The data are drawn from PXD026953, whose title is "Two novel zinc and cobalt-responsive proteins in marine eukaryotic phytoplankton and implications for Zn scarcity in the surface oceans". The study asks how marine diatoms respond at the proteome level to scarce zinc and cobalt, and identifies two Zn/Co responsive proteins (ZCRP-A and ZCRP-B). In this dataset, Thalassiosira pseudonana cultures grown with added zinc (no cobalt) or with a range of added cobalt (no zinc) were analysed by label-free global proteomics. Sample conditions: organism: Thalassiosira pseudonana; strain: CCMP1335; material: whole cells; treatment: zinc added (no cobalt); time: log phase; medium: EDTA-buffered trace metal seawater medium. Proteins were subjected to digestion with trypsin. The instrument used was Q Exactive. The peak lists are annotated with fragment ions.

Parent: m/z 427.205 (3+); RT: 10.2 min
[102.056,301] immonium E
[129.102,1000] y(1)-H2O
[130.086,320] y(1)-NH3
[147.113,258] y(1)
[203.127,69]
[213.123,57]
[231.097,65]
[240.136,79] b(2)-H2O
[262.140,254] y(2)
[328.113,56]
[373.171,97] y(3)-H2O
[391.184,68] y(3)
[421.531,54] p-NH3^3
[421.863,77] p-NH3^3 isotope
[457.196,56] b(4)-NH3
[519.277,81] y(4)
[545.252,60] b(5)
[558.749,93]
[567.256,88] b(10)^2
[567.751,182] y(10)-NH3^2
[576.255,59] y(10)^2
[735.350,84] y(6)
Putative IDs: {"KEESASEKEDK": "very strong, 99%"}
Modified residues: none; Formula: C51H86N14O24; Monoisotopic mass: 1278.5939 Da; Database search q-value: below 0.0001; Protein: Cathepsin propeptide inhibitor domain-containing protein (THAPSDRAFT_4439, B8BZA2); Protein positions: 458-468; Neutral mass: 1278.593 Da; Order not fixed by the main ion series: E2-A5, S6-E7